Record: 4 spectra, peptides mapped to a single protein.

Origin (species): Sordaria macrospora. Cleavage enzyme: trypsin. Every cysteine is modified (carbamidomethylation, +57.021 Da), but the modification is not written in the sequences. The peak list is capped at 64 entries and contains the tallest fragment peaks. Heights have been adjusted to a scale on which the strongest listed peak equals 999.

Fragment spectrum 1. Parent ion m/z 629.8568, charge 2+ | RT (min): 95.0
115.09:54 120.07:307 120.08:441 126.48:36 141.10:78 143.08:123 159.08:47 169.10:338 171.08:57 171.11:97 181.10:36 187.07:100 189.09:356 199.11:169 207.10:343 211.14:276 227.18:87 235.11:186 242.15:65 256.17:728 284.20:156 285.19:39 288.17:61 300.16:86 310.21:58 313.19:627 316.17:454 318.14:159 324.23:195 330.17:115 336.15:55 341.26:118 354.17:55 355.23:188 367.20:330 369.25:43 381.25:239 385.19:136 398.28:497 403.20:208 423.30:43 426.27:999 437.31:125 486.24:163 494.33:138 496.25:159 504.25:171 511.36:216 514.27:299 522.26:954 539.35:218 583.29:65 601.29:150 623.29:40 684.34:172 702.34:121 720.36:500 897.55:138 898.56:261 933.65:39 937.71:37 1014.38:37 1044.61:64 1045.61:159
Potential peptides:
* AALLGIPTPAFST - 99%
Peaks accounted for: 115.09 is a2; 120.07 is y1; 120.08 is F immonium; 141.10 is internal PA-CO; 143.08 is b2; 169.10 is internal PA; 171.11 is internal LG; 181.10 is internal PT-H2O; 189.09 is y2-H2O; 199.11 is internal PT; 207.10 is y2; 211.14 is internal IP; 227.18 is internal LL; 235.11 is internal FS; 256.17 is b3; 284.20 is internal LLG; 316.17 is internal PAF; 336.15 is y3-H2O; 341.26 is a4; 354.17 is y3; 355.23 is internal ALLG; 367.20 is internal PTPA; 369.25 is b4; 381.25 is internal LGIP; 398.28 is a5; 403.20 is internal PAFS; 426.27 is b5; 504.25 is y5-H2O; 511.36 is a6; 514.27 is internal PTPAF; 522.26 is y5; 539.35 is b6; 601.29 is internal PTPAFS; 702.34 is y7-H2O; 720.36 is y7

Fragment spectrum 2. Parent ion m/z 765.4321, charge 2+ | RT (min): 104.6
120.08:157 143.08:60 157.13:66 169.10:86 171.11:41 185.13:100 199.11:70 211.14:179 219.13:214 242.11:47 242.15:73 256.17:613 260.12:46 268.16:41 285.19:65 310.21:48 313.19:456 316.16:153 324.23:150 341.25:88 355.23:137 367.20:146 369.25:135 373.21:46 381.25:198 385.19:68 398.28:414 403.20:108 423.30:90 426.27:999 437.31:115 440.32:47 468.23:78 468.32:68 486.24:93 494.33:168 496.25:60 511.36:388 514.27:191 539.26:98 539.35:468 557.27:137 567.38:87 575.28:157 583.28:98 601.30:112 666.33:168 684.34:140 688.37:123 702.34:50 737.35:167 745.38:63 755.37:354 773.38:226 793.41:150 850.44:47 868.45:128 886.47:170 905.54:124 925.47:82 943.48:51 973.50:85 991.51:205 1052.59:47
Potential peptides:
* AALLGIPTPAFSTALS - 99%
Peaks accounted for: 120.08 is F immonium; 143.08 is b2; 219.13 is y2; 242.11 is internal STA-H2O; 256.17 is b3; 260.12 is internal STA; 268.16 is internal GIP; 316.16 is internal PAF; 341.25 is a4; 355.23 is internal ALLG; 367.20 is internal PTPA; 369.25 is b4; 373.21 is y4-H2O; 381.25 is internal LGIP; 398.28 is a5; 403.20 is internal PAFS; 426.27 is b5; 511.36 is a6; 514.27 is internal PTPAF; 539.35 is b6; 575.28 is internal PAFSTA; 601.30 is internal PTPAFS; 793.41 is y8; 905.54 is b10; 973.50 is y10-H2O; 991.51 is y10

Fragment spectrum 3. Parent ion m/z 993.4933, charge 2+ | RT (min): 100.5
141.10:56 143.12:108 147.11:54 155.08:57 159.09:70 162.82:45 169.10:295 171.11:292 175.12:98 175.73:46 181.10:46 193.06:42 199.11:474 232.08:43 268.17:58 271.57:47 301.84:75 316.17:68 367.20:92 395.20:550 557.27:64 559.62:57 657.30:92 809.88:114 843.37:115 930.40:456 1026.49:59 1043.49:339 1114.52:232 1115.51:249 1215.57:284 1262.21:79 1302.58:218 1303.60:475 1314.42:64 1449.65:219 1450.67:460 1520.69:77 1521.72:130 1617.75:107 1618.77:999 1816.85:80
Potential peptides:
* GIPTPAFSTALSWFDGYR - 99%
Peaks accounted for: 143.12 is a2; 159.09 is W immonium; 171.11 is b2; 175.12 is y1; 268.17 is b3; 316.17 is internal PAF; 367.20 is internal PTPA; 395.20 is y3; 657.30 is y5; 843.37 is y6; 930.40 is y7; 1026.49 is y8-NH3; 1043.49 is y8; 1114.52 is y9; 1215.57 is y10; 1302.58 is y11; 1449.65 is y12; 1520.69 is y13; 1617.75 is y14

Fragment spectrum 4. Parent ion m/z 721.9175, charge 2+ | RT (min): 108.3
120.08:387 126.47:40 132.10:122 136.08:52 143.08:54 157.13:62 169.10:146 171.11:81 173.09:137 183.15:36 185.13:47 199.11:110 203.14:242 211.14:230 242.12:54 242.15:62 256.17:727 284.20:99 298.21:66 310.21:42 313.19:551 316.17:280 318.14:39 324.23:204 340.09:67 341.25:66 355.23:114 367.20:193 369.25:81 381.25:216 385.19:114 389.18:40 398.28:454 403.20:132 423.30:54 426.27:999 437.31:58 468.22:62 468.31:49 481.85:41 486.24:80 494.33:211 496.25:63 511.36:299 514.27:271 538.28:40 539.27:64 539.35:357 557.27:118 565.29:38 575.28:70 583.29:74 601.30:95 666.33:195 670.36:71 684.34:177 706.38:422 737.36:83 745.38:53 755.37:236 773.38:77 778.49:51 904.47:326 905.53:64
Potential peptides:
* AALLGIPTPAFSTAL - 99%
Peaks accounted for: 120.08 is F immonium; 132.10 is y1; 143.08 is b2; 185.13 is y2-H2O; 203.14 is y2; 256.17 is b3; 284.20 is internal LLG; 298.21 is internal ALL; 316.17 is internal PAF; 341.25 is a4; 355.23 is internal ALLG; 367.20 is internal PTPA; 369.25 is b4; 381.25 is internal LGIP; 398.28 is a5; 403.20 is internal PAFS; 426.27 is b5; 511.36 is a6; 514.27 is internal PTPAF; 539.35 is b6; 575.28 is internal PAFSTA; 601.30 is internal PTPAFS; 706.38 is y7; 904.47 is y9

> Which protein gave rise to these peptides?
6-phosphogluconate dehydrogenase, decarboxylating (SMACR_02832, A0A8S9A005).

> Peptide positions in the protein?
AALLGIPTPAFST (415-427), AALLGIPTPAFSTAL (415-429), AALLGIPTPAFSTALS (415-430), GIPTPAFSTALSWFDGYR (419-436).

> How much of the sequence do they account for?
Sequence coverage is 4% (22 of 492 residues).